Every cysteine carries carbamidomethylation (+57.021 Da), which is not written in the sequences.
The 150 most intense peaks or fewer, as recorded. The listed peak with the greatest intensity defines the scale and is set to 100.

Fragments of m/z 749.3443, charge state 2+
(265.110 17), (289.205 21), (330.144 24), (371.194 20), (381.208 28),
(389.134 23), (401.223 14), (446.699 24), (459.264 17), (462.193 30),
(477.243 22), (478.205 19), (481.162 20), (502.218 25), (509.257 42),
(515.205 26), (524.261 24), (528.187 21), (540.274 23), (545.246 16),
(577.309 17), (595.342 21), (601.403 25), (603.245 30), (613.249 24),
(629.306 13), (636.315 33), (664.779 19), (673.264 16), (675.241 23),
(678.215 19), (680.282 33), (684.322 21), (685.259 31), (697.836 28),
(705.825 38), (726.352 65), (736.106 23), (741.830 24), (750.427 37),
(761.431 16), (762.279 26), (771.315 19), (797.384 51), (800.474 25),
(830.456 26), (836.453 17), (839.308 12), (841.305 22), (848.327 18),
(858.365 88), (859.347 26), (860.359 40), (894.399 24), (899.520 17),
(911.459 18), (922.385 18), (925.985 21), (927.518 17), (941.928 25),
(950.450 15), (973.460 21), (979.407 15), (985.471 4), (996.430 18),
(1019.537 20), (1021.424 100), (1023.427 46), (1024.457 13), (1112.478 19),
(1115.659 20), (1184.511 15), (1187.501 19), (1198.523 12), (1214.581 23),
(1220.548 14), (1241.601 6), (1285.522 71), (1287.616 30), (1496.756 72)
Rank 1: LVTYYSCSYWR
How sure: secure, 99%
PTMs: only the fixed ones
Precursor mass error: -1.2 ppm
Share of listed intensity explained: 17%
Backbone bonds with an ion: 5 of 10
Protein match: TBC1 domain family member 8B (Tbc1d8b, A3KGB4)
Protein positions: 159-169
Taxon: Mus musculus
Order not fixed by the main ion series: L1-V2, T3-Y4, C7-S8, Y9-R11
Ions assigned:
m/z 524.261: y3
m/z 771.315: y5
m/z 858.365: y6
m/z 1021.424: y7
m/z 1285.522: y9
m/z 502.218: y7-H2O^2
m/z 459.264: b4-H2O

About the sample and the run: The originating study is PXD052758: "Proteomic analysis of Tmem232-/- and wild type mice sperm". In terms of species, the sample is from Mus musculus. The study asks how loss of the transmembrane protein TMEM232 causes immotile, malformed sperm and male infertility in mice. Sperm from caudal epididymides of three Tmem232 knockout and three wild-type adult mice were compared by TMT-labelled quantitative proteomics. Experimental condition: material: sperm from caudal epididymis; time: 8 weeks old; multiplexed genotypes: Tmem232 knockout and wild type. Digested with trypsin. Spectra were acquired on timsTOF Pro. Multiply charged fragments may be listed at their singly charged m/z, since the data were charge-deconvoluted.